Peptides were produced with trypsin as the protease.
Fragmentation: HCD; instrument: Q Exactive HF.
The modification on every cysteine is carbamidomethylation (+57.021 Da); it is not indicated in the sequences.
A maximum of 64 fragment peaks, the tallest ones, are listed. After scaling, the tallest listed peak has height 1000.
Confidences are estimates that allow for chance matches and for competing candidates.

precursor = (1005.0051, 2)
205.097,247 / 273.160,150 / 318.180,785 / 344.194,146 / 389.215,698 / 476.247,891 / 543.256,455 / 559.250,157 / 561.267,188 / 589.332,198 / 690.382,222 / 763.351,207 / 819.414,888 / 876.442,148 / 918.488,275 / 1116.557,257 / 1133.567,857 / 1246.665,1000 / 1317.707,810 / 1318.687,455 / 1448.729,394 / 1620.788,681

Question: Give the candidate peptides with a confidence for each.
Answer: {"FGLAGDMALQSVETLSGGQK": "99%"}

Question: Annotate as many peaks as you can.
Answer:
205.097	b2
318.180	b3
389.215	b4
476.247	y5
543.256	b6-H2O
561.267	b6
589.332	y6
690.382	y7
763.351	b8
819.414	y8
876.442	b9
918.488	y9
1116.557	y11-NH3
1133.567	y11
1246.665	y12
1317.707	y13
1448.729	y14
1620.788	b16

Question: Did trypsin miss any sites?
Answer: No, none.

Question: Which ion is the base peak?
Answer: The signal at m/z 1246.665 is annotated y12: the last 12 residues (LQSVETLSGGQK), charge 1+.

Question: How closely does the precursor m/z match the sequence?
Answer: Error in ppm: +1.0 (calculated m/z 1005.0040).